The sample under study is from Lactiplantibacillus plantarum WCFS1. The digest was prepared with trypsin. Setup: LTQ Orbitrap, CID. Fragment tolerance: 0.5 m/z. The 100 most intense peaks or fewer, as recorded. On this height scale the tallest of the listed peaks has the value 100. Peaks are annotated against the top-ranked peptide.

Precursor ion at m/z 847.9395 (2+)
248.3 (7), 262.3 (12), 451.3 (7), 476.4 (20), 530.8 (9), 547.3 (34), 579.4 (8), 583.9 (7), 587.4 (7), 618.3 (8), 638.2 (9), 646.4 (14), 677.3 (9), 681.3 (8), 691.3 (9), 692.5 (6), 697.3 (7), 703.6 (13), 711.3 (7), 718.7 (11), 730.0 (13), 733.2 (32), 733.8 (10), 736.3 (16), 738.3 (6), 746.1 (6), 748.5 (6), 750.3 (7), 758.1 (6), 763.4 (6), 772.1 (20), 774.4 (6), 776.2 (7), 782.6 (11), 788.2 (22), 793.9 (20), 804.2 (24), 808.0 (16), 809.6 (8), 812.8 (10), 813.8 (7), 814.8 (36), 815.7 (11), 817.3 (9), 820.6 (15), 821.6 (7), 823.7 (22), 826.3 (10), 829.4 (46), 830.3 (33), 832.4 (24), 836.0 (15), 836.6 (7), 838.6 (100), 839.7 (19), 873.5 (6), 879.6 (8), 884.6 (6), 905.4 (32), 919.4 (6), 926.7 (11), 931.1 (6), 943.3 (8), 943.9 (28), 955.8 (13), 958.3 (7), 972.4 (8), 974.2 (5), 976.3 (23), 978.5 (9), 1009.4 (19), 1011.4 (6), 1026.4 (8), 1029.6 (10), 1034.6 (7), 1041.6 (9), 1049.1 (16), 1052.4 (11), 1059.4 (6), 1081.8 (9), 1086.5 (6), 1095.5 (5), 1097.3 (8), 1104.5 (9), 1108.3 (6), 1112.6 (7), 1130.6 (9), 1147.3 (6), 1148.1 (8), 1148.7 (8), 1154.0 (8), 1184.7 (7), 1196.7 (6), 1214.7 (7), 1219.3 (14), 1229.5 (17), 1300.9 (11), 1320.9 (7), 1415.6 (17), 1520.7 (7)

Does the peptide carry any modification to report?
Negative.

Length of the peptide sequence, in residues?
17 amino acid residues.

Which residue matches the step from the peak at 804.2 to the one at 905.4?
The spacing of 101.2 matches threonine (T), whose residue mass is 101.0.

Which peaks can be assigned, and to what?
547.3 y5, 646.4 y6, 691.3 a7, 711.3 y14++, 733.2 y7, 772.1 b8-H2O, 804.2 y8, 838.6 precursor-H2O++, 905.4 y9, 958.3 y10-H2O, 976.3 y10, 1086.5 y11-H2O, 1104.5 y11, 1219.3 b13 or y12, 1415.6 b15-H2O, 1520.7 b16

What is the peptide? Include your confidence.
TATTTDQATASVATLSR
Probability correct: 0.99

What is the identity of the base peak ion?
The identity of the m/z 838.6 peak is precursor-H2O++: the whole peptide after loss of water.